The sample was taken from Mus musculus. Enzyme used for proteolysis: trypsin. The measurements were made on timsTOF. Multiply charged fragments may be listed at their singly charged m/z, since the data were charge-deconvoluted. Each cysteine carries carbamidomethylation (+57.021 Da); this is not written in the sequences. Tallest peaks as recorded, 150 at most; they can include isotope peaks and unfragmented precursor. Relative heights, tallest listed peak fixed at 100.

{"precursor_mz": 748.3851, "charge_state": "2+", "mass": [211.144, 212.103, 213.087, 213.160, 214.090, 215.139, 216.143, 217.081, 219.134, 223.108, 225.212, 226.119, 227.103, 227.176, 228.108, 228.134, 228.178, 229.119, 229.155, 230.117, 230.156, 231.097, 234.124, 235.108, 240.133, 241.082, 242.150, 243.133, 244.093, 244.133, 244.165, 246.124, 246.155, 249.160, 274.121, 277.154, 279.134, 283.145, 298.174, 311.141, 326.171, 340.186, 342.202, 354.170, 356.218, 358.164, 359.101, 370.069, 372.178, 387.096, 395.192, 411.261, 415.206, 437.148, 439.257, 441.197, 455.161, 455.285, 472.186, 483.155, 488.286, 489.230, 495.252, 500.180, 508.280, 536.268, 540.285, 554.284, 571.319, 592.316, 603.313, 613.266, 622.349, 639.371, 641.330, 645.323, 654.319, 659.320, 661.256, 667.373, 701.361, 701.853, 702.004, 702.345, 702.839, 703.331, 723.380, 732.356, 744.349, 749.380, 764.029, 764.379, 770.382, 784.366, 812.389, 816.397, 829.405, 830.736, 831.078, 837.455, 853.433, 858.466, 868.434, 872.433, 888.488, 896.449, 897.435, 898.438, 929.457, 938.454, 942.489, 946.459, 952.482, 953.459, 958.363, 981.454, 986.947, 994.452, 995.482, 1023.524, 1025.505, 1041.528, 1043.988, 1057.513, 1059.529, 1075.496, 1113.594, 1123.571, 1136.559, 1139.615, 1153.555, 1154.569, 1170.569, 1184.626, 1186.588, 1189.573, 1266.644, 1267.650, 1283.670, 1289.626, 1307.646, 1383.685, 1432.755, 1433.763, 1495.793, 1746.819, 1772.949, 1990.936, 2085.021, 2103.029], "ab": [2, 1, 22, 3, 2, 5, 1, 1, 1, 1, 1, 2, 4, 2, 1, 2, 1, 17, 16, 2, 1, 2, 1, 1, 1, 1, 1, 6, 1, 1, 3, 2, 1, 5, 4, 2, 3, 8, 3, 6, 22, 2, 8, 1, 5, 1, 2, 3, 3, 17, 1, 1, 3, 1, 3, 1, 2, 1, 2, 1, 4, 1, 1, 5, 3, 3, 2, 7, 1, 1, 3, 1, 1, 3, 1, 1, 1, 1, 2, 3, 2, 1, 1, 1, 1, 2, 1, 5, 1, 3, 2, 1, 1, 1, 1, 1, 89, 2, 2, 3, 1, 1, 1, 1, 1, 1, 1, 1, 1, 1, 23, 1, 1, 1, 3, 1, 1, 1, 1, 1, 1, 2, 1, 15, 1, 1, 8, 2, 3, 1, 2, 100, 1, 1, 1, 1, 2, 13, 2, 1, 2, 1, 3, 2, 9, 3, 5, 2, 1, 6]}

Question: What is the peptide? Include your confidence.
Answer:
1) LDLPDLPEDELAR, very strong, 99%

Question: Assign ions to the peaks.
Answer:
- y2, 246.155
- y4, 488.286
- y5, 603.313
- y6, 732.356
- y7, 829.405
- y7^2, 415.206
- y8, 942.489
- y9, 1057.513
- y10, 1154.569
- y11, 1267.650
- b2, 229.119
- b3, 342.202
- b4, 439.257
- b5, 554.284
- b6, 667.373
- y6-NH3^2, 358.164
- y7-NH3, 812.389
- y10-H2O, 1136.559
- b5-H2O, 536.268
- a4, 411.261
- a6, 639.371
- int(LP), 211.144
- int(PD), 213.087
- int(EL-CO), 215.139
- int(PE), 227.103
- int(EL), 243.133
- int(DLP), 326.171
- int(LPE), 340.186
- int(DLPD), 441.197
- int(PD) 13C, 214.090
- int(EL-CO) 13C, 216.143
- int(PE) 13C, 228.108

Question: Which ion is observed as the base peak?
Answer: That peak, m/z 1154.569, is y10: the last 10 residues (PDLPEDELAR), charge 1+.

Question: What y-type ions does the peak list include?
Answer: y2, y4, y5, y6, y7, y8, y9, y10 and y11.